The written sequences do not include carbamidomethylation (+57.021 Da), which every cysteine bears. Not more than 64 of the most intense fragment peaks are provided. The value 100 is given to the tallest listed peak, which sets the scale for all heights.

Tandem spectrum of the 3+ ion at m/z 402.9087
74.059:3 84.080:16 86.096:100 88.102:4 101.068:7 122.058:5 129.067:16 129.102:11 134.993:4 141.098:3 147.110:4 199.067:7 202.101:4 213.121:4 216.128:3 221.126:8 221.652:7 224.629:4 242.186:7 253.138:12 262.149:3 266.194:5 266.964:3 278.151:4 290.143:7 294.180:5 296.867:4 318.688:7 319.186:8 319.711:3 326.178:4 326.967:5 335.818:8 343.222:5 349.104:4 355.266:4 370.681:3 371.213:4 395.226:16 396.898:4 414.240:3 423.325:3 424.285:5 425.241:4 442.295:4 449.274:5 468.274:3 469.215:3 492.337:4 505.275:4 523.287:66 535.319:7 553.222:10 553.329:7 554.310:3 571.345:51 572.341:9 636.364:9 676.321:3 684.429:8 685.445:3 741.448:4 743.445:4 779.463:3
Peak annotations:
m/z 147.110: y1 +K
m/z 74.059: y1^2
m/z 294.180: y2 +F
m/z 395.226: y3 +T
m/z 523.287: y5 +GA
m/z 262.149: y5^2
m/z 636.364: y6 +L
m/z 318.688: y6^2
m/z 242.186: b2 +KL
m/z 355.266: b3 +L
m/z 442.295: b4 +S
m/z 221.652: b4^2
m/z 571.345: b5 +E
m/z 684.429: b6 +L
m/z 741.448: b7 +G
m/z 129.102: y1-H2O
m/z 224.629: y4-H2O^2
m/z 505.275: y5-H2O
m/z 253.138: y5-H2O^2
m/z 424.285: b4-H2O
m/z 553.329: b5-H2O
m/z 554.310: b5-NH3
m/z 396.898: precursor-H2O^3
m/z 129.067: GA internal
m/z 84.080: Imm-K-NH3
m/z 86.096: Imm-L/I
Potential peptides: {"KLLSELGATFK": "high, 99%"}
Mods: none
Precursor error: +1.9 ppm
Share of listed intensity explained: 68%
Backbone bonds with an ion: 9 of 10
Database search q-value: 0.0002
Protein match: Glutaredoxin (L484_020532, W9SBA6)
Residues: 67-77
Measured neutral mass: 1205.704 Da

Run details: Taxonomy: Morus alba. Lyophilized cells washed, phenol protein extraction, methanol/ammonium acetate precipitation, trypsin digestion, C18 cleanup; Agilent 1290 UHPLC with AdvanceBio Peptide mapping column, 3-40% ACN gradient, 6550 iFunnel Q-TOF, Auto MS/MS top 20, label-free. The sample: material: suspension culture cells; extract: total protein, phenol extraction, tryptic digest; time: 72 h. The protein sample was treated with trypsin for digestion. MS2 spectra: CID, acquired on 6550 iFunnel Q-TOF LC/MS.